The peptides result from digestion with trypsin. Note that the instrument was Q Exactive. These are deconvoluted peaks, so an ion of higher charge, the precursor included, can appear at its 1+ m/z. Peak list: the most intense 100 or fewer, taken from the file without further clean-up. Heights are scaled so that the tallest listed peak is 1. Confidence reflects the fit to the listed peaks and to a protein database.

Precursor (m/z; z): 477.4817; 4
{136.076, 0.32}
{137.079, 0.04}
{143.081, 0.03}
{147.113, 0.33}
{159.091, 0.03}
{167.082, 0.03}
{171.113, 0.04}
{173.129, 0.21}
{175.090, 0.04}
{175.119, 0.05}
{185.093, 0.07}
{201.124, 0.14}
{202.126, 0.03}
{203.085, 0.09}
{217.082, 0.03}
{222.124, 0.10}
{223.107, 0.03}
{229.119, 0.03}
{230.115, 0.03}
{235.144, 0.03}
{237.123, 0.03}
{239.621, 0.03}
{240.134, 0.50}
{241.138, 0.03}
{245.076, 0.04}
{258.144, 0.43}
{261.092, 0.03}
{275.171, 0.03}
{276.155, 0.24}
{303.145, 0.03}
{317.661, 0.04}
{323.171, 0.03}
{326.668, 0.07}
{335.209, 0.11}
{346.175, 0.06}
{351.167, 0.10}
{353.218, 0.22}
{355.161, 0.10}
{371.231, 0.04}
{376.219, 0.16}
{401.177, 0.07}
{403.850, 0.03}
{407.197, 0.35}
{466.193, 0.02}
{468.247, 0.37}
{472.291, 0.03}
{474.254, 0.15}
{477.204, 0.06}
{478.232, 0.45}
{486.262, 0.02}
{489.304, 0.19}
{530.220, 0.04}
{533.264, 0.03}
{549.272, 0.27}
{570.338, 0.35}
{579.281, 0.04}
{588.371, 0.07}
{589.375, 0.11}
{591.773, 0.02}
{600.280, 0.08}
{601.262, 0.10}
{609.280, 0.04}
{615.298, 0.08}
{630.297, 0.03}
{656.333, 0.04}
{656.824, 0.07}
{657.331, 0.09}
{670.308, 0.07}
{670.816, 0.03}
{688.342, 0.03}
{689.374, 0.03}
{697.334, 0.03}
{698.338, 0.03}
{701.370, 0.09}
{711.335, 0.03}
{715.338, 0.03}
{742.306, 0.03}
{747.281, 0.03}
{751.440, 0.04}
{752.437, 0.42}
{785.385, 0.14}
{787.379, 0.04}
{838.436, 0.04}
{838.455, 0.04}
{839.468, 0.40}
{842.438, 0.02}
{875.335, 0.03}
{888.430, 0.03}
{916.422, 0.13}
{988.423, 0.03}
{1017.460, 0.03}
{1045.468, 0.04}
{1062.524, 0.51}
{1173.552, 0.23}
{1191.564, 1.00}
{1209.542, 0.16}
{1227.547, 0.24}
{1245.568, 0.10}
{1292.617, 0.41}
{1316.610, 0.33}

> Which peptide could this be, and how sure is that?
EKIDETEDRELAAMEK
Estimated confidence: secure, 99%

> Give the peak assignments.
y1 147.113, y2 276.155, y3 407.197, y4(2+) 239.621, y5 549.272, y8(2+) 474.254, y9 1062.524, y10 1191.564, y11 1292.617, y12(2+) 711.335, b2 258.144, b3 371.231, b4 486.262, b5 615.298, b10 1245.568, b12(2+) 715.338, y6-17(2+) 323.171, y10-18 1173.552, b2-18 240.134, b3-18 353.218, b4-18 468.247, b6-18 698.338, b10-18 1227.547, AA internal 143.081, AM-28 internal 175.090, ID-28 internal 201.124, AM internal 203.085, DE-28 internal 217.082, ID internal 229.119, DE internal 245.076, ME internal 261.092, EDR internal 401.177, EDRE internal 530.220, ID-28 internal iso1 202.126, b2-18 iso1 241.138

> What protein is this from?
Tropomyosin (NEMVEDRAFT_v1g210012, A7SC63), residues 19 to 34.

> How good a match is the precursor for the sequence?
Using the theoretical m/z of 477.4820, one obtains an error of -0.7 ppm.

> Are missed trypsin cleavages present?
The peptide has 2, after K2 and R9.

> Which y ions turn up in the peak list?
y1, y2, y3, y4, y5, y8, y9, y10, y11 and y12.